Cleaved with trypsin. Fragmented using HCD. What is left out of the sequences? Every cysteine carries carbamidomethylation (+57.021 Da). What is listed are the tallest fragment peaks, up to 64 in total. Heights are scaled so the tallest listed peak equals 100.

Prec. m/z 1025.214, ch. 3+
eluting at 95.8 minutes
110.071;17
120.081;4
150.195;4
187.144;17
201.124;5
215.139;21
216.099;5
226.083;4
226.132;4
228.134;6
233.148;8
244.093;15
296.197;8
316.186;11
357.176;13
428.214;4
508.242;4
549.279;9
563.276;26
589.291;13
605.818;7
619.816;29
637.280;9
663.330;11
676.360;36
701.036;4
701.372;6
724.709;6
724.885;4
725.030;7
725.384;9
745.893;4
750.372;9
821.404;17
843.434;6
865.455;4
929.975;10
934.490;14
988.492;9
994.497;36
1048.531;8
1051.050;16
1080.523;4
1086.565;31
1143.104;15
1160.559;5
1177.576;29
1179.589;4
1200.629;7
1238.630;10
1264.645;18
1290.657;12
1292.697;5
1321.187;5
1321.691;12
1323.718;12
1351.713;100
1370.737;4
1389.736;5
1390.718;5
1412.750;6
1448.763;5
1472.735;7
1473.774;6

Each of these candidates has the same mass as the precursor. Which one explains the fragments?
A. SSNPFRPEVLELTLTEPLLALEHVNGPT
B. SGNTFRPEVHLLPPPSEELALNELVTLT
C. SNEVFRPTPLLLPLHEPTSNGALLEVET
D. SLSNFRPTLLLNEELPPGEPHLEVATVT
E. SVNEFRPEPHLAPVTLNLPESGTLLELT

Candidate B. Compare the matched b and y ions: 2 for A, 19 for B, 0 for C, 2 for D and 1 for E.

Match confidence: very high
Labelled peaks: 1351.71 is b12, 994.50 is b18(2+), 676.36 is b12(2+), 1086.57 is b20(2+), 619.82 is b11(2+), 563.28 is b10(2+), 215.14 is y2-18, 1264.65 is b23(2+), 110.07 is H immonium, 1051.05 is b19(2+), 1143.10 is b21(2+), 244.09 is internal NE, 357.18 is internal LNE, 1323.72 is a12, 1321.69 is b24(2+) iso1, 663.33 is b6, 316.19 is y3-18, 1238.63 is b11, 929.98 is b17(2+), 637.28 is internal PPPSEE, 988.49 is b9, 233.15 is y2, 228.13 is internal LN, 1321.19 is b24(2+), 201.12 is internal VT, 216.10 is internal NT, 1448.76 is b13, 865.46 is b16(2+), 724.89 is b13(2+), 508.24 is internal PPPSE, 120.08 is F immonium, 226.08 is internal NE-18, 1370.74 is b25(2+), 428.21 is internal ALNE